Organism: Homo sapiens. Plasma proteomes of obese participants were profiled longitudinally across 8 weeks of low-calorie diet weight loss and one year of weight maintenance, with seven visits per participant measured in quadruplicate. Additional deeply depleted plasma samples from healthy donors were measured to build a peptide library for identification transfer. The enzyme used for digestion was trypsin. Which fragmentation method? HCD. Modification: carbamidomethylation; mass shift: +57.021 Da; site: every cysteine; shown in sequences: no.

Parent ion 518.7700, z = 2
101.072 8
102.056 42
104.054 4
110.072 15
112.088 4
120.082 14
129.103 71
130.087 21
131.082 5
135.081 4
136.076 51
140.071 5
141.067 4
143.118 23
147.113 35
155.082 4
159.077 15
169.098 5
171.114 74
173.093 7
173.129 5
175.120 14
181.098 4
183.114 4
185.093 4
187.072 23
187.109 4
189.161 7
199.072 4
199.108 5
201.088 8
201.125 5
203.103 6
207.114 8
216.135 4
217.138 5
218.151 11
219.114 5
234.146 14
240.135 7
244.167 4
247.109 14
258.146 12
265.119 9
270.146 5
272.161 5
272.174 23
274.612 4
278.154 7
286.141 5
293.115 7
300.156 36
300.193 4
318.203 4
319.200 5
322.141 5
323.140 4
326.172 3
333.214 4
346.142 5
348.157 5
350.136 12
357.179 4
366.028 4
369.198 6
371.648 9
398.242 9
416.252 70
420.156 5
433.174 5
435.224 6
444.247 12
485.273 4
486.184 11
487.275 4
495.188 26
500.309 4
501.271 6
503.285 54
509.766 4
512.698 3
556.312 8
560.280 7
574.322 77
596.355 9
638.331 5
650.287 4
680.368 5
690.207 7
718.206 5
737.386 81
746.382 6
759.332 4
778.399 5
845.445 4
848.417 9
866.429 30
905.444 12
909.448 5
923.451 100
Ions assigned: 923.451 (y9); 737.386 (y7); 574.322 (y6); 171.114 (b2); 129.103 (y1-H2O); 416.252 (y4); 503.285 (y5); 136.076 (Imm-Y); 300.156 (b3); 147.113 (y1); 866.429 (y8); 143.118 (a2); 187.072 (internal GQ[Deamidated]); 130.087 (y1-NH3); 159.077 (internal AS); 905.444 (y9-H2O); 350.136 (internal GQ[Deamidated]Y); 218.151 (y2); 398.242 (y4-H2O); 265.119 (internal Q[Deamidated]Y-CO); 848.417 (y8-H2O); 556.312 (y6-H2O); 173.093 (internal TA); 293.115 (internal Q[Deamidated]Y); 369.198 (y7^2+); 270.146 (internal PTA); 131.082 (internal AS-CO); 322.141 (internal YAS); 199.108 (internal PT); 272.161 (a3); 286.141 (internal SPT); 319.200 (y3); 201.125 (y2-NH3); 485.273 (y5-H2O); 141.067 (internal AS-H2O); 185.093 (internal SP); 357.179 (internal ASPT); 509.766 (p-H2O^2+); 181.098 (internal PT-H2O); 155.082 (internal TA-H2O)
Best candidate: LGQ[Deamidated]YASPTAK
Estimated probability: 0.99
Next best: none found
Elemental formula: C46H73N11O16; Backbone bonds with an ion: 9 of 9; Measured neutral mass: 1035.525 Da; Order not shown by the fragments: none